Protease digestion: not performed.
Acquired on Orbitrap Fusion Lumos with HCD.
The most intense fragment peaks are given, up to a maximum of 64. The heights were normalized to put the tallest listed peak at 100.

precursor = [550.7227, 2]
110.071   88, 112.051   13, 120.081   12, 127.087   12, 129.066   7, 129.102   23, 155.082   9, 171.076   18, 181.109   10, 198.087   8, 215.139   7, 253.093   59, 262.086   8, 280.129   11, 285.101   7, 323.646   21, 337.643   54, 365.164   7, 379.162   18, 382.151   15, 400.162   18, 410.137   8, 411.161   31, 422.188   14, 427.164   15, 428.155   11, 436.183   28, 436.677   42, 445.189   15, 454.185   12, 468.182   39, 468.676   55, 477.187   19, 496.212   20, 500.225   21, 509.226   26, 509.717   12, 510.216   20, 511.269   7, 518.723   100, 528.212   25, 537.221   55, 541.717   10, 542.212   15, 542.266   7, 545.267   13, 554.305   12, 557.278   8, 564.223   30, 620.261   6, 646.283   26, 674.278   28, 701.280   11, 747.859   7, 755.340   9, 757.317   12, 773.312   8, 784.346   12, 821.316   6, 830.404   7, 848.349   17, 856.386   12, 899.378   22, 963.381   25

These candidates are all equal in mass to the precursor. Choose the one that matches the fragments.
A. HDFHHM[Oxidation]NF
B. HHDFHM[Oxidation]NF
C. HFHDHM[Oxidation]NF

A - HDFHHM[Oxidation]NF.

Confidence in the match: near certain
Ion assignments: {"H immonium": 110.071, "F immonium": 120.081, "b2+": 253.093, "M[Oxidation]N internal": 262.086, "y2+": 280.129, "HM[Oxidation] internal": 285.101, "b5++": 337.643, "b3-H2O+": 382.151, "b3+": 400.162, "y3-NH3+": 410.137, "b6++": 411.161, "y3+": 427.164, "b7++": 468.182, "y4-CH4SO+": 500.225, "a4+": 509.226, "prec-CH4SO++": 518.723, "b4+": 537.221, "prec-H2O++": 541.717, "prec-NH3++": 542.212, "y4+": 564.223, "a5+": 646.283, "b5+": 674.278, "y5+": 701.280, "b6-CH4SO+": 757.317, "b6+": 821.316, "y6+": 848.349, "y7-CH4SO+": 899.378, "y7+": 963.381}